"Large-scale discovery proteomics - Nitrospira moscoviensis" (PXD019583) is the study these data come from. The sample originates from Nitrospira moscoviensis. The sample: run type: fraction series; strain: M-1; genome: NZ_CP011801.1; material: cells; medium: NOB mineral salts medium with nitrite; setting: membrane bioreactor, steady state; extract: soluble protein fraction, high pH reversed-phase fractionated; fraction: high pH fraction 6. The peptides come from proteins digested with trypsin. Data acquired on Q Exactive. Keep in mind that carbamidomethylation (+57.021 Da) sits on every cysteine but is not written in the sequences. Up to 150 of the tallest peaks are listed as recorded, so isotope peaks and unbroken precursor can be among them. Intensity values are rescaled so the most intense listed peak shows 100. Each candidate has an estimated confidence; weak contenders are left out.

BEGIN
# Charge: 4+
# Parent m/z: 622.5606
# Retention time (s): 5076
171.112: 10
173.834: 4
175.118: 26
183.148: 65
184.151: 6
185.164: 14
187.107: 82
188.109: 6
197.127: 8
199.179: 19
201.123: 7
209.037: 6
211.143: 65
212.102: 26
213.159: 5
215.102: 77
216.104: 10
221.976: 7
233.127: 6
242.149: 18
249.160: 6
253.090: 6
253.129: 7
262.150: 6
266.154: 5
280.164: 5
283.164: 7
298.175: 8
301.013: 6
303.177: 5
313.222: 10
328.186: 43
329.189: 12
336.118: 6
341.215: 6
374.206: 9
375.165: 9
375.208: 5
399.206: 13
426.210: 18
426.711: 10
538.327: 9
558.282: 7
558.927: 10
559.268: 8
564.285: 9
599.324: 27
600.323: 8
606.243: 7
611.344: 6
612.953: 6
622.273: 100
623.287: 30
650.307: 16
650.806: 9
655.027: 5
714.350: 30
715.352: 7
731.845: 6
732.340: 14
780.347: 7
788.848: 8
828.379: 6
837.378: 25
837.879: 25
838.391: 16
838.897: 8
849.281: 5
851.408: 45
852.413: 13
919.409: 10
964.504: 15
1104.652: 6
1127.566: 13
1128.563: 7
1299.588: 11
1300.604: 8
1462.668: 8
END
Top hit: DVLLPLYPNYGDYIHDTVHSR, 0.99
PTMs: none
Elemental formula: C114H167N29O34
Calculated mass: 2486.2230 Da
Mass error: -3.9 ppm
Bond coverage: 16 of 20
Protein: CBS domain-containing protein (NITMOv2_1481, A0A0K2GAE2)
Position in protein: 52-72
Observed mass: 2486.213 Da
Identified fragments:
  175.118 y1
  262.150 y2
  399.206 y3
  599.324 y5
  714.350 y6
  851.408 y7
  426.210 y7++
  964.504 y8
  1127.566 y9
  564.285 y9++
  1299.588 y11
  650.307 y11++
  1462.668 y12
  731.845 y12++
  788.848 y13++
  837.378 y14++
  612.953 y15+++
  215.102 b2
  328.186 b3
  538.327 b5
  780.347 y13-NH3++
  828.379 y14-H2O++
  187.107 a2
  183.148 int. LP-CO
  185.164 int. VL-CO
  201.123 int. TV
  211.143 int. LP
  212.102 int. PN
  213.159 int. VL
  253.090 int. HD
  336.118 int. YGD
  374.206 int. PLY
  375.165 int. YPN
  184.151 int. LP-CO iso1
  188.109 a2 iso1
  216.104 b2 iso1
  329.189 b3 iso1
  426.711 y7++ iso1
  600.323 y5 iso1
  650.806 y11++ iso1
  715.352 y6 iso1
  837.879 y14++ iso1
  852.413 y7 iso1
  1128.563 y9 iso1